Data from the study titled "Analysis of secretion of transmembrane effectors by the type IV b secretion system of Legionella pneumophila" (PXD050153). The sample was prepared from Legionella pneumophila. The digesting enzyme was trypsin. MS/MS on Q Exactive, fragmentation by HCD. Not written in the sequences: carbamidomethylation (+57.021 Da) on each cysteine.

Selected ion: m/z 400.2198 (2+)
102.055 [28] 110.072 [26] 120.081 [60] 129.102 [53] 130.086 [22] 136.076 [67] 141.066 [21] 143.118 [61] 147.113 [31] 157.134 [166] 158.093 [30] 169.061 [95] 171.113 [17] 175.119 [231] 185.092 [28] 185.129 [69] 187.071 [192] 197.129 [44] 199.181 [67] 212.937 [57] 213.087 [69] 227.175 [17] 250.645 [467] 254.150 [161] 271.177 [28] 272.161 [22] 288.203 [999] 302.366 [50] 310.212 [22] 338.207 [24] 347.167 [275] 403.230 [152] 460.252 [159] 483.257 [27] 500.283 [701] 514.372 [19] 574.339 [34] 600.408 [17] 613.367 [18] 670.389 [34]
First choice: EGIPDIR
Match confidence: 99%
Modifications: none; Chemical formula: C34H58N10O12; Calculated mass: 798.4236 Da; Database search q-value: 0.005; Observed mass: 798.425 Da; Residues the ladder does not order: none
Interpreted peaks: [(102.06, "a1"), (143.12, "int GI-28"), (158.09, "y1-17"), (169.06, "b2-18"), (171.11, "int GI"), (175.12, "y1"), (185.09, "int PD-28"), (187.07, "b2"), (213.09, "int PD"), (250.65, "y4(2+)"), (271.18, "y2-17"), (272.16, "a3"), (288.20, "y2"), (403.23, "y3"), (483.26, "y4-17"), (500.28, "y4"), (613.37, "y5"), (670.39, "y6")]